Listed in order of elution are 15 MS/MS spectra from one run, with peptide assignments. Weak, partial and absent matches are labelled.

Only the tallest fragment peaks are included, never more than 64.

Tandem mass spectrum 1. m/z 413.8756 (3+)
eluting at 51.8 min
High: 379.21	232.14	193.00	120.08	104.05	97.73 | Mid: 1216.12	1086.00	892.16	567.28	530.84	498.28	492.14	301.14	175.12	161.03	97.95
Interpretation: IRGGGGSSGMFGR with an M+1 precursor
Confidence: 90%
Modifications: none
Stretches of unproven order: I1-G6, G9-M10
Annotated peaks:
379.21	y3
120.08	F immonium
104.05	M immonium
232.14	y2
498.28	b6
567.28	y5
175.12	y1

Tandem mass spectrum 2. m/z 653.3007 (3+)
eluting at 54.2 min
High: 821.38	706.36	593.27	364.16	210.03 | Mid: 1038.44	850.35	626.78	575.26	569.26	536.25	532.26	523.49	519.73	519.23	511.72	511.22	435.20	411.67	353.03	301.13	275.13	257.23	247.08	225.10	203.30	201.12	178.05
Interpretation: TGVHHYGGN(+0.98)NVDLGTAC(+57.02)GK
Confidence: 45%
Close rivals: TGVHHYGGNN(+0.98)VDLGTAC(+57.02)GK, probability 40%
Annotated peaks for the leading candidate:
593.27	y6
821.38	y8
706.36	y7
364.16	y3
435.20	y4
519.73	b10^2
1038.44	b10
532.26	b5
536.25	y5
575.26	y11^2
569.26	b11^2
626.78	b12^2
275.13	int. HH
301.13	int. HY

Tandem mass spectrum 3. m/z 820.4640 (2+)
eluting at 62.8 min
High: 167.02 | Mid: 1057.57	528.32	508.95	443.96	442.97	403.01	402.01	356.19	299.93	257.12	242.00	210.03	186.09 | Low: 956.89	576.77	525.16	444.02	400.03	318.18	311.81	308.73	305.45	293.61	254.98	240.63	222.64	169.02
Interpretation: NAAVLLSEKGQPIGNK with an M+1 precursor
Confidence: 90%
Modifications: none
Stretches of unproven order: N1-A2, S7-Q11, P12-I13, G14-K16
Annotated peaks:
257.12	b3
356.19	b4
186.09	b2
1057.57	y10
528.32	y5
318.18	y3

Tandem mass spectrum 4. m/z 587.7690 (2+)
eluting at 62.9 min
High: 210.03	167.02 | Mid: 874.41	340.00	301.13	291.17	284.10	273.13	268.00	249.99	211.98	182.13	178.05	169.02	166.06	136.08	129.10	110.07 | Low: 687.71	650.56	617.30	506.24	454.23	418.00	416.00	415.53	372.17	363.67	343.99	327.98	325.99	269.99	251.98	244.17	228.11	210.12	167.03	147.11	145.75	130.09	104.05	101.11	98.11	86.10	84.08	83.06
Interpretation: YHAWYYGSK
Confidence: 99%
Modifications: none
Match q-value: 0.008
Stretches of unproven order: G7-S8
Annotated peaks:
301.13	b2
110.07	H immonium
136.08	Y immonium
273.13	a2
874.41	y7
129.10	y1-18
291.17	y3
84.08	K-17 immonium
147.11	y1
372.17	b3
130.09	y1-17
454.23	y4
506.24	y8^2
617.30	y5
101.11	K immonium

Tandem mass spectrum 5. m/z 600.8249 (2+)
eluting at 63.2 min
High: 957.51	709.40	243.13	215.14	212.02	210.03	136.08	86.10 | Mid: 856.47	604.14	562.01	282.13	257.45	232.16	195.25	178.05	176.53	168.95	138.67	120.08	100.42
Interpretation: LETFGSVYKR with an M+1 precursor
Confidence: 70%
Annotated peaks:
86.10	L/I immonium
243.13	b2
709.40	y6
215.14	a2
957.51	y8
136.08	Y immonium
120.08	F immonium
856.47	y7

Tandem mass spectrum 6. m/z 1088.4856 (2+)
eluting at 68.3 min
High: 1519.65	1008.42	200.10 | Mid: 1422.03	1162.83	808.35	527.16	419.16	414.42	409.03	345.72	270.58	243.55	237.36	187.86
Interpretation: AQVETQPDGELAESSADDASR
Confidence: 60%
Annotated peaks:
1519.65	y15
200.10	b2
1008.42	y10
808.35	y8

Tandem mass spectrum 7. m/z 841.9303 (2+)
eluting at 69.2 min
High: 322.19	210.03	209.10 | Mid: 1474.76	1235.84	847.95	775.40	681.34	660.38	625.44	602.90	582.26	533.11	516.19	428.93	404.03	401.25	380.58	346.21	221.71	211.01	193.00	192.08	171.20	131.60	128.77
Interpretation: AHLMEVQVN(+0.98)GGTVAQK
Confidence: 85%
Modifications: deamidation on N9
Stretches of unproven order: A1-H2, M4-E5, Q7-V8, G10-V13, A14-K16
Annotated peaks:
209.10	b2
322.19	b3
775.40	y8
1474.76	y14
346.21	y3
582.26	b5
660.38	y7
681.34	b6

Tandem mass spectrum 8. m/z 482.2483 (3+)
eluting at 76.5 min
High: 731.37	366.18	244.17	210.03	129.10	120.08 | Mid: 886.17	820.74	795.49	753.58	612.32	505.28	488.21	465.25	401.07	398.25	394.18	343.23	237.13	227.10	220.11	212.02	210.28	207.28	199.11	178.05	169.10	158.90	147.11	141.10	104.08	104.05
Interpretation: VHEVFTPEFNPK with an M+1 precursor
Confidence: 99%
Modifications: none
Stretches of unproven order: V1-H2, E3-V4, P7-E8, F9-N10
Annotated peaks:
120.08	F immonium
731.37	y6
244.17	y2
129.10	y1-18
465.25	b4
237.13	b2
227.10	int. PE
505.28	y4
612.32	b5
147.11	y1
488.21	int. PEFN
199.11	int. TP

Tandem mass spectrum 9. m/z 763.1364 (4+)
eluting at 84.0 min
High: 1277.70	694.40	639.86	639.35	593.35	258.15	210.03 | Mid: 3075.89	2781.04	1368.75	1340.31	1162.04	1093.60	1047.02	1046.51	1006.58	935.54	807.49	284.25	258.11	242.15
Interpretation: SVALQEAGTTPSTSGQEQPSSAQLTPAHLR
Confidence: 90%
Modifications: none
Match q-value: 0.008
Stretches of unproven order: S1-A3, L4-T10, P11-Q18, P19-S20, P26-R30
Annotated peaks:
593.35	y5
1277.70	y12
258.15	b3
694.40	y6
639.86	y12^2 iso1
639.35	y12^2
258.11	int. QE
807.49	y7
1046.51	y20^2
935.54	y8
1006.58	y9
242.15	int. LQ
1093.60	y10

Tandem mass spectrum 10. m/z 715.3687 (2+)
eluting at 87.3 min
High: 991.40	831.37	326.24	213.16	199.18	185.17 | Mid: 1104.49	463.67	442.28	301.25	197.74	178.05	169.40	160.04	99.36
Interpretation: LVIIC(+57.02)N(+0.98)NC(+57.02)PAVR
Confidence: 45%
Close rivals: LVIIC(+57.02)NN(+0.98)C(+57.02)PAVR, probability 45%
Annotated peaks for the leading candidate:
213.16	b2
185.17	a2
991.40	y8
326.24	b3
831.37	y7
442.28	y4
1104.49	y9

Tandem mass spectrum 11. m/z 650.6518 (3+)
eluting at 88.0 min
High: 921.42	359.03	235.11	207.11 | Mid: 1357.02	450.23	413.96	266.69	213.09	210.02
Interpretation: SFLNNPDLKPQMN(+0.98)SSTR
Confidence: 45%
Annotated peaks:
921.42	y8
207.11	a2
235.11	b2
450.23	y4
213.09	int. PD

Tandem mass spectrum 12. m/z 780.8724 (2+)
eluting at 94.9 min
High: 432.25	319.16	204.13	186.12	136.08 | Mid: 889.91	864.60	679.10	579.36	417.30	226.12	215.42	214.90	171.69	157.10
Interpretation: VGSYSVC(+57.02)NYVLN(+0.98)GK
Confidence: 40%
Annotated peaks:
319.16	y3
136.08	Y immonium
432.25	y4
186.12	y2-18
204.13	y2
157.10	b2
226.12	b3-18

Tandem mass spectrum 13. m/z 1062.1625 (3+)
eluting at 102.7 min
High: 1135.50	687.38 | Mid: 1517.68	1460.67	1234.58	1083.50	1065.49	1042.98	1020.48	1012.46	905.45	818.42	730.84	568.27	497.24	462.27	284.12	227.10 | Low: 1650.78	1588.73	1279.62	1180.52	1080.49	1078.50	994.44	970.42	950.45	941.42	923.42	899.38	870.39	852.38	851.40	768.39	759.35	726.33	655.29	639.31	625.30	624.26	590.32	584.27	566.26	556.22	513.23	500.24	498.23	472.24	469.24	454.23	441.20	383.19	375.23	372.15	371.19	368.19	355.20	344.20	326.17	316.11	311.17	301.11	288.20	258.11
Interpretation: ALGEEPEGSAAAP(+15.99)VGGGEAGPEVDDSMPQSSLR with an M+1 precursor
Confidence: 90%
Modifications: oxidation on P13
Stretches of unproven order: A1-E4, P6-E7, G8-S9, P13-E18, P21-E22, L32-R33
Annotated peaks:
687.38	y6
1135.50	y10
1083.50	b12
1460.67	y13
1517.68	y14
227.10	int. EP
905.45	y8
1234.58	y11
1020.48	y9
284.12	int. PEG
1065.49	b12-18
730.84	y13^2
1012.46	b11
818.42	y7
462.27	y4
375.23	y3
941.42	b10
870.39	b9
316.11	int. GEE
1588.73	y15
326.17	int. PEV
500.24	b5
288.20	y2
344.20	y6^2
590.32	y5
441.20	int. PEVD
726.33	b7
301.11	int. GGGE
852.38	b9-18
258.11	int. GEA
383.19	int. GPEV
759.35	y14^2
923.42	b10-18
371.19	b4
472.24	a5
355.20	int. AAP(+15.99)V
556.22	int. PEVDD

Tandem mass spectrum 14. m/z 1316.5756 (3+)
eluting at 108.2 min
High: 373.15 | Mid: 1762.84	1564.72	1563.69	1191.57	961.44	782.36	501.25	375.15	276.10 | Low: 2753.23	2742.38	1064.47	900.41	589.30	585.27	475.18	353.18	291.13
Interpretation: NQM(+15.99)FSGAAGNSAC(+57.02)TGQC(+57.02)VEQAPTPPASSYPAEYKPPC(+57.02) with an M+1 precursor
Confidence: 50%
Annotated peaks:
373.15	y3
782.36	y14^2
276.10	y2
961.44	y8
1563.69	y14
501.25	y4
589.30	int. PAEYK
353.18	int. PPAS

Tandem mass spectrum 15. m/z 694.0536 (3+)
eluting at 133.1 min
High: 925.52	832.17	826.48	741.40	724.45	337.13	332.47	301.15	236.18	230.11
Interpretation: TQAALLSALRPHGFDAAALR with an M+1 precursor
Confidence: 60%
Annotated peaks:
741.40	y14^2
230.11	b2
925.52	y18^2
301.15	b3

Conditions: Organism: Chlamydomonas reinhardtii. Protease: trypsin. The peptides were measured on Q Exactive.